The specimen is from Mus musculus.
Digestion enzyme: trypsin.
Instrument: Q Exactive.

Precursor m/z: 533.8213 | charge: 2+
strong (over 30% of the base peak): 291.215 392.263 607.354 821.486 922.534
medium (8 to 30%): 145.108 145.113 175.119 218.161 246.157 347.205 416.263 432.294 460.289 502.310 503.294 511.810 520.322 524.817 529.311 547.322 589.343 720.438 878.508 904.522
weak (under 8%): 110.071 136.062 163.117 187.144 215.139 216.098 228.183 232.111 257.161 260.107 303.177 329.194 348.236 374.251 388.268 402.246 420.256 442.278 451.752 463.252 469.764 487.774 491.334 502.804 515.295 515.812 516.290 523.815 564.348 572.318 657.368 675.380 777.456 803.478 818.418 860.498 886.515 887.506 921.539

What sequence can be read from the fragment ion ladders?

A neutral mass of 1065.628 Da follows from the precursor at m/z 533.8213 with charge 2+.

y series, read from the C-terminus, beginning at water plus a proton (19.018):
y1 291.215: +272.197 = K(+144.10)
y2 392.263: +101.048 = T
y3 520.322: +128.059 = Q
y4 607.354: +87.032 = S
y5 720.438: +113.084 = L/I
y6 821.486: +101.048 = T
Step from the last y ion to MH+: 245.15 = T with the terminal +144.10

Take a proton (1.007) as the start and read the b series from the N-terminus:
b1 246.157: +245.150 = T with the terminal +144.10
b2 347.205: +101.048 = T
b3 460.289: +113.084 = L/I
b4 547.322: +87.033 = S
b5 675.380: +128.058 = Q
Mass difference, last b ion to MH+ minus H2O: 373.24 = a gap (could be K(+144.10) + T, in either order)

The matched sequence, (itraq4)-TTLSQTK(itraq4), has a theoretical mass of 1065.627 Da. The mass differences alone cannot distinguish L from I.

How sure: near certain, 99%
Peak labels:
- tag ion, 145.108
- TL-CO internal, 187.144
- TL internal, 215.139
- SQ internal, 216.098
- a1, 218.161
- b1, 246.157
- y1, 291.215
- b2-H2O, 329.194
- b2, 347.205
- y2-H2O, 374.251
- y2, 392.263
- a3, 432.294
- b3-H2O, 442.278
- b3, 460.289
- y3-H2O, 502.310
- y3-NH3, 503.294
- y3, 520.322
- p-H2O^2+, 524.817
- b4-H2O, 529.311
- b4, 547.322
- y4-H2O, 589.343
- y4, 607.354
- b5-H2O, 657.368
- b5, 675.380
- y5, 720.438
- y6-H2O, 803.478
- y6, 821.486